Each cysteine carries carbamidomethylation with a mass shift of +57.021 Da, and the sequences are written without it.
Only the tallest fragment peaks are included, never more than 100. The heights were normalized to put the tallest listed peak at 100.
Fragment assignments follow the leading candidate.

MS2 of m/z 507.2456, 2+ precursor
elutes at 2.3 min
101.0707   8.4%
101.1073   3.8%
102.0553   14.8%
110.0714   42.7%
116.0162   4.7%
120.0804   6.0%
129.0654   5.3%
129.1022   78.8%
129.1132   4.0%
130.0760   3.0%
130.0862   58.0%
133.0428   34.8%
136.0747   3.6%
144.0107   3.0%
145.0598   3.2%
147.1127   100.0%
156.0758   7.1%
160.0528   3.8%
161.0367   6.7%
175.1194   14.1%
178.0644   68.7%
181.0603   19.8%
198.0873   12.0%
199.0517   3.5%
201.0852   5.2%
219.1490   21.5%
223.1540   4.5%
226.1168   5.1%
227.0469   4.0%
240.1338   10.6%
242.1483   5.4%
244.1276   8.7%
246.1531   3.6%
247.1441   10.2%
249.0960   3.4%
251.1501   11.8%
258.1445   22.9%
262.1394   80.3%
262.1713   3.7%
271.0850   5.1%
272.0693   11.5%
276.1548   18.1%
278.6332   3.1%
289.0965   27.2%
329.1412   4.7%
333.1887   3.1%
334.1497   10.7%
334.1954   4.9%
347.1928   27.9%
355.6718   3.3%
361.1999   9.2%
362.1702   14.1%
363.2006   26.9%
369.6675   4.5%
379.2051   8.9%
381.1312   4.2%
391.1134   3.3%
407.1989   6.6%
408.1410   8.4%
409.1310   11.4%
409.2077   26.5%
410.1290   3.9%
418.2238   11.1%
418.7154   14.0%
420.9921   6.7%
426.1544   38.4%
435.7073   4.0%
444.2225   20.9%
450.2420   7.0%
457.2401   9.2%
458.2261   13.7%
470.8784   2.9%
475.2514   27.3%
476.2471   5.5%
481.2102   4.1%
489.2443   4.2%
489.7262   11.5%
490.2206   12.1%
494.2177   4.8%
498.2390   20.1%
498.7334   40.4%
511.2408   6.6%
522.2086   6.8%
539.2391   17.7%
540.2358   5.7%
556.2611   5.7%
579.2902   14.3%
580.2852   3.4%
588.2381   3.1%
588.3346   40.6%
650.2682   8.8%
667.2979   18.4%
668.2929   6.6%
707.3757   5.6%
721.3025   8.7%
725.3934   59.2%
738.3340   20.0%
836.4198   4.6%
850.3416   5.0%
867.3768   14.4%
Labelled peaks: 147.1127 -> y(1), 276.1548 -> y(2), 347.1928 -> y(3), 475.2514 -> y(4), 588.3346 -> y(5), 725.3934 -> y(6), 363.2006 -> y(6)++, 289.0965 -> b(2), 426.1544 -> b(3), 539.2391 -> b(4), 667.2979 -> b(5), 334.1497 -> b(5)++, 738.3340 -> b(6), 369.6675 -> b(6)++, 867.3768 -> b(7), 129.1022 -> y(1)-H2O, 130.0862 -> y(1)-NH3, 258.1445 -> y(2)-H2O, 457.2401 -> y(4)-H2O, 458.2261 -> y(4)-NH3, 707.3757 -> y(6)-H2O, 836.4198 -> y(7)-NH3, 418.2238 -> y(7)-H2O++, 418.7154 -> y(7)-NH3++, 271.0850 -> b(2)-H2O, 272.0693 -> b(2)-NH3, 408.1410 -> b(3)-H2O, 409.1310 -> b(3)-NH3, 522.2086 -> b(4)-NH3, 650.2682 -> b(5)-NH3, 721.3025 -> b(6)-NH3, 133.0428 -> a(1), 511.2408 -> a(4), 498.2390 -> p-H2O++, 498.7334 -> p-NH3++, 201.0852 -> int. AE, 223.1540 -> int. HL-CO, 242.1483 -> int. LQ, 251.1501 -> int. HL, 450.2420 -> int. HLQA, 101.0707 -> imm Q, 101.1073 -> imm K, 102.0553 -> imm E, 110.0714 -> imm H
Rank 1: CQHLQAEK
Reliability: near certain
Lower-ranked matches: none found
Elemental formula: C41H68N14O14S
Calculated mass: 1012.4760 Da
Precursor error: +0.6 ppm
Matched intensity: 64%
Source protein: Myosin-9 (MYH9, P35579)
Location: 931-938
Taxon: Homo sapiens
Measured neutral mass: 1012.477 Da

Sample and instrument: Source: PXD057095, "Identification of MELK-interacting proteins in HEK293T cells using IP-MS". The analysed material came from Homo sapiens. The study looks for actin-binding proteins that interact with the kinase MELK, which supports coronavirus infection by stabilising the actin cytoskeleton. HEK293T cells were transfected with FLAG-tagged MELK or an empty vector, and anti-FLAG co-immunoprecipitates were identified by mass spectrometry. The sample: strain: HEK293T; material: cell lysate; extract: anti-FLAG immunoprecipitate, 3×FLAG peptide eluate; time: 48 h after transfection. The sample was digested using trypsin. The instrument in this experiment was Q Exactive HF; ions were fragmented by HCD.